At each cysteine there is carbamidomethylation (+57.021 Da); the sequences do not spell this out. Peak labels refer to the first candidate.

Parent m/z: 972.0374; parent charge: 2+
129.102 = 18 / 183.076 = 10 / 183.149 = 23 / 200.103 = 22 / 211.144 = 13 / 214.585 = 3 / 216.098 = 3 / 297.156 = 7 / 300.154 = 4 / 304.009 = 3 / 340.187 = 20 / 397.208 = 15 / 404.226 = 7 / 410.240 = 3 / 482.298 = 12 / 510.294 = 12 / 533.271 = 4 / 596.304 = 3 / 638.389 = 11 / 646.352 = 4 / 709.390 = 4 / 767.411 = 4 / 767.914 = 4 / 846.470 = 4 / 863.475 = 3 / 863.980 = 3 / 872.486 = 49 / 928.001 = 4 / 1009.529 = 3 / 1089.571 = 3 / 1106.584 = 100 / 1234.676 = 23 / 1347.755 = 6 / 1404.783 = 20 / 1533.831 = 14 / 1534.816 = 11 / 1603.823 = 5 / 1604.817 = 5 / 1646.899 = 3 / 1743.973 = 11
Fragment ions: y4 at 404.226 | y5 +E at 533.271 | y6 +L at 646.352 | y8 +SL at 846.470 | y9 +Y at 1009.529 | y10 +P at 1106.584 | y11 +K at 1234.676 | y12 +L at 1347.755 | y13 +G at 1404.783 | y14 +E at 1533.831 | y14 2+ at 767.411 | y15 +I at 1646.899 | y16 +P at 1743.973 | y16 2+ at 872.486 | b2 +AQ at 200.103 | b3 +P at 297.156 | b4 +I at 410.240 | b6 +EG at 596.304 | b7 +L at 709.390 | y10-NH3 at 1089.571 | y16-H2O 2+ at 863.475 | y16-NH3 2+ at 863.980 | y17-NH3 2+ at 928.001 | b2-NH3 at 183.076 | PI-CO internal at 183.149 | PI internal at 211.144 | IEG internal at 300.154 | PIE internal at 340.187 | PIEG internal at 397.208 | PIEGL internal at 510.294 | PIEGLK internal at 638.389 | y14 2+ isotope at 767.914
Ranked matches: {"AQPIEGLKPYSLLETAGR": 0.99}
Elemental formula: C87H143N23O27; Calculated monoisotopic mass: 1942.0524 Da; Cleavages seen: 12 of 17; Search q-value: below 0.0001; Organism: Helicobacter cinaedi; Precursor neutral mass: 1942.060 Da; Residues whose order the peaks leave open: A1-Q2, S11-L12, T15-R18

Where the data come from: The specimen is from Helicobacter cinaedi CCUG 18818 = ATCC BAA-847. Recorded for this sample: strain: ATCC BAA-847. Protease: trypsin. Instrument: Q Exactive HF.